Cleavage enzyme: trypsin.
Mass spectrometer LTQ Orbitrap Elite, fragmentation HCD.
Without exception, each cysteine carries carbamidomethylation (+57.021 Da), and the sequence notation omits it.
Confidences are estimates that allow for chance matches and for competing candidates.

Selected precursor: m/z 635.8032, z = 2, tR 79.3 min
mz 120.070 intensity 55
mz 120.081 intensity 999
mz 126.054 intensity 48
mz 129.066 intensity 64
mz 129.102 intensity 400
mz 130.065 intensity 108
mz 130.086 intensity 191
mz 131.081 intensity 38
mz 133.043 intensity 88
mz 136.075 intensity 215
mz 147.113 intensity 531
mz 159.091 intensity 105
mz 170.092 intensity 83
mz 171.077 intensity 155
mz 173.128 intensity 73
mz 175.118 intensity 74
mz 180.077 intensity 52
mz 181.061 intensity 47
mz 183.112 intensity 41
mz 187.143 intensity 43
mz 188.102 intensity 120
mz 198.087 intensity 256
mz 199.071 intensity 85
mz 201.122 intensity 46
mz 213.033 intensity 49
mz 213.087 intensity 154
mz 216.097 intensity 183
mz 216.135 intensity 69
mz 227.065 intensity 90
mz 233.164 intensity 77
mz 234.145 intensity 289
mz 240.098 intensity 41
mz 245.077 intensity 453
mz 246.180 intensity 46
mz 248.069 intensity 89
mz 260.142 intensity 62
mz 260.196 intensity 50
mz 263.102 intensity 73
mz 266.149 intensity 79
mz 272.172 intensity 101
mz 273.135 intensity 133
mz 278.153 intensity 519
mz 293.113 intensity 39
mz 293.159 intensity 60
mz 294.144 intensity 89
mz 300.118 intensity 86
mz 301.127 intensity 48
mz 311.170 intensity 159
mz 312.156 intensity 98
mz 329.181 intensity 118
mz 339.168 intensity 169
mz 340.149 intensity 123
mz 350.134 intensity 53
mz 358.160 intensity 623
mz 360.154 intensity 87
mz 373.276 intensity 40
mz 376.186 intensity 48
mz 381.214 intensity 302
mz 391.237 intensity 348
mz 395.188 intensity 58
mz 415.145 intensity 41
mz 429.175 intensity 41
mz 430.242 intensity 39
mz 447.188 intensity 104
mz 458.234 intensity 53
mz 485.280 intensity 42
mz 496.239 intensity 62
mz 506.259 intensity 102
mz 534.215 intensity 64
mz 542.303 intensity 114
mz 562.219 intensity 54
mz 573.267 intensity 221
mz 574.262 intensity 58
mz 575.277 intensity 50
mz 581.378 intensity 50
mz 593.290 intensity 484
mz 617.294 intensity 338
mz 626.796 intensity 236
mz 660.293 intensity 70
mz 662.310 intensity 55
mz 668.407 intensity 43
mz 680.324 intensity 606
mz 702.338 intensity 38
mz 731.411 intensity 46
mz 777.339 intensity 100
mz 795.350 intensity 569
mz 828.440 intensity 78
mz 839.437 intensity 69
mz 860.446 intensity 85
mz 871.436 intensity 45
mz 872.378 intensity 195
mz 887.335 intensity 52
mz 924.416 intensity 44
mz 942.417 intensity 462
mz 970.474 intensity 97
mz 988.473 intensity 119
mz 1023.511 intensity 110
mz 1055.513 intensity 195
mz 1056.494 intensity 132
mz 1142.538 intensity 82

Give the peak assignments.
{"y1": 147.113, "y2": 234.145, "y3": 381.214, "y4": 496.239, "y5": 593.290, "y6": 680.324, "y7": 795.350, "y8": 942.417, "y9": 1055.513, "y10": 1142.538, "b2": 216.097, "b3": 329.181, "y1-H2O": 129.102, "y1-NH3": 130.086, "y2-H2O": 216.135, "y5-H2O": 575.277, "y6-H2O": 662.310, "y7-H2O": 777.339, "y8-H2O": 924.416, "b2-H2O": 198.087, "b2-NH3": 199.071, "b3-H2O": 311.170, "b3-NH3": 312.156, "b4-H2O": 458.234, "b5-H2O": 573.267, "b6-H2O": 660.293, "b8-H2O": 872.378, "a2": 188.102, "parent-H2O 2+": 626.796, "int(SL-CO)": 173.128, "int(SL-H2O)": 183.112, "int(SL)": 201.122, "int(PD)": 213.087, "int(FD)": 263.102, "int(DSP)": 300.118, "int(FDS)": 350.134, "int(PDF)": 360.154, "int(LFD)": 376.186, "int(DSPD)": 415.145, "int(FDSP)": 447.188, "imm(F)": 120.081}

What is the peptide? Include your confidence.
QSLFDSPDFSK
How sure: very high, 99%
Competing matches: none close

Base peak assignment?
m/z 120.081: imm(F), the immonium ion of phenylalanine.